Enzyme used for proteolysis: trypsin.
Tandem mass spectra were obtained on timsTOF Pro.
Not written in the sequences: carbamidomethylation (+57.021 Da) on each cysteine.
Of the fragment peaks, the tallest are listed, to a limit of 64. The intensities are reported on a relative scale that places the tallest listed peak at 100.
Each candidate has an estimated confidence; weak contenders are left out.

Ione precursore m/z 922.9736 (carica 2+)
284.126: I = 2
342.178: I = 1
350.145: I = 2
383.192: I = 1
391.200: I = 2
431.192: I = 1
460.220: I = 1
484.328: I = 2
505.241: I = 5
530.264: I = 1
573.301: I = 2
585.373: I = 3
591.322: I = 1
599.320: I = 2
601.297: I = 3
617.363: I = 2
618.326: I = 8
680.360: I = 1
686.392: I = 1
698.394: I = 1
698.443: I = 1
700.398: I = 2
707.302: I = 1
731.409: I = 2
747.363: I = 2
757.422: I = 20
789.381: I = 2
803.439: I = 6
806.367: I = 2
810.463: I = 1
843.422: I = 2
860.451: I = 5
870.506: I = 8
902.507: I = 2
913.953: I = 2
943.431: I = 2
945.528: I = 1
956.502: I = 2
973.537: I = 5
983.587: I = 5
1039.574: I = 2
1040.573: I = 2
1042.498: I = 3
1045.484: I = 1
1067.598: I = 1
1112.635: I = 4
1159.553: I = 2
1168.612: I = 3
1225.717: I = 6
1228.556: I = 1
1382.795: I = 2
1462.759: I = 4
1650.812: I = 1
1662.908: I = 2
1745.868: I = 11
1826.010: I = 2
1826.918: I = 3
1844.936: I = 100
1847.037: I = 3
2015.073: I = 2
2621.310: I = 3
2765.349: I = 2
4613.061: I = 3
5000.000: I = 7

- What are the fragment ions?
  617.363 y5+, 803.439 y6+ +W, 902.507 y7+ +V, 1039.574 y8+ +H, 1168.612 y9+ +E, 1462.759 y11+ +FF, 789.381 y12++ +D, 1745.868 y14+ +PA, 383.192 b4+, 530.264 b5+ +F, 806.367 b7+ +FE, 943.431 b8+ +H, 1042.498 b9+ +V, 913.953 precursor-H2O++, 1844.936 precursor+, 1040.573 y8+ isotope

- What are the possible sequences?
  VPADFFEHVWSILER
Certainty: high, 99%

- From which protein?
  Phosphorylase b kinase regulatory subunit (XAT740_LOCUS37775, A0A815QT55, Adineta ricciae), residues 1050 to 1064; the same sequence is also encoded elsewhere (other genes: 7).

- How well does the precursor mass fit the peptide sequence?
  Calc. m/z 922.9701, error +3.8 ppm.

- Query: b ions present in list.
  b4, b5, b7, b8 and b9.

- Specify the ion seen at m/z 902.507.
  Assignment for m/z 902.507: y7+, i.e. the last 7 residues (VWSILER), charge 1+.